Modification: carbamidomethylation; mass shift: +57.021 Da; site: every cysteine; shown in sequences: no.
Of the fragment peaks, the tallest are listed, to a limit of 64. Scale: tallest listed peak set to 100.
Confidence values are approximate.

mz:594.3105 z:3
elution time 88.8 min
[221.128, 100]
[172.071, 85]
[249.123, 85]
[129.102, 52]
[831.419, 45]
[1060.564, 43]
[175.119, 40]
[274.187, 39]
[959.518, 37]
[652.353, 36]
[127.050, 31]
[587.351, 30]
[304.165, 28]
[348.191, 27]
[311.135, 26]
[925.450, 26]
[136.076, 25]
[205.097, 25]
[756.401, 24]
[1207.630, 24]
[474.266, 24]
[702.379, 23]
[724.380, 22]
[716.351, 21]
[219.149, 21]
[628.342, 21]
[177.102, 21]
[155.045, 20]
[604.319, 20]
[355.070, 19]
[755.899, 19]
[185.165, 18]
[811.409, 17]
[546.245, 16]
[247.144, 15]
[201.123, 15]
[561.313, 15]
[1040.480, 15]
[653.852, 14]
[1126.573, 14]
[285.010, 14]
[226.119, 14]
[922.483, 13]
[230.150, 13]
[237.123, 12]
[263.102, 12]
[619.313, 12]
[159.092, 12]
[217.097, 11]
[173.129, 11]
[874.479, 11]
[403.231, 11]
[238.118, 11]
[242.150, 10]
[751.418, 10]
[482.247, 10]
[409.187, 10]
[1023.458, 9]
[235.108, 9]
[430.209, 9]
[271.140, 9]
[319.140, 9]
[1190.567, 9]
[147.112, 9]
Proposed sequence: GNVGFVFTKEDLAEVR 0.99
Molecular formula: C80H125N21O25
Error: -3.3 ppm
Share of listed intensity explained: 40%
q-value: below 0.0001
Neutral mass: 1779.910 Da
Residues the ladder does not order: G1-N2, G4-F5
Annotation: 155.045 (b2-17); 172.071 (b2); 175.119 (y1); 271.140 (b3); 274.187 (y2); 304.165 (internal VGF); 311.135 (b4-17); 348.191 (internal VFT); 403.231 (y3); 474.266 (y4); 587.351 (y5); 604.319 (y10^2); 653.852 (y11^2); 702.379 (y6); 755.899 (y13^2); 756.401 (y13^2 13C); 831.419 (y7); 959.518 (y8); 1060.564 (y9); 1207.630 (y10)

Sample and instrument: Sample from Dicentrarchus labrax. Protein cleavage by trypsin. Instrument for these spectra: Q Exactive.